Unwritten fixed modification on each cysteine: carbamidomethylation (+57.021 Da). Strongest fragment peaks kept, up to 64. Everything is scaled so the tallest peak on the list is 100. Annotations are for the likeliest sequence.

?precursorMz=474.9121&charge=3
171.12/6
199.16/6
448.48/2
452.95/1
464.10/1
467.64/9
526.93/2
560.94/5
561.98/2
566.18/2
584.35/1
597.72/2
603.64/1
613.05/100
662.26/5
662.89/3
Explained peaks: 526.93 [y9++]; 613.05 [y11++ +GD]; 662.26 [y12++ +V]; 199.16 [b2+ +VV]; 171.12 [a2+]
First choice: VVGDVAYSEAKER
Est. probability: 90%
Mods: none | Formula: C61H99N17O22 | Monoisotopic mass: 1421.7151 Da | Protein's organism: Equus caballus | Neutral mass: 1421.714 Da | Residues whose order the peaks leave open: G3-D4, V5-R13

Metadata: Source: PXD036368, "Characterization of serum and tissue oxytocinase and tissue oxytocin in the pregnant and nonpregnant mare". The sample is from Equus caballus. Proteins were cut into peptides with trypsin. Instrument of acquisition: Orbitrap Fusion. Expect fragment mass errors of up to 0.5 m/z.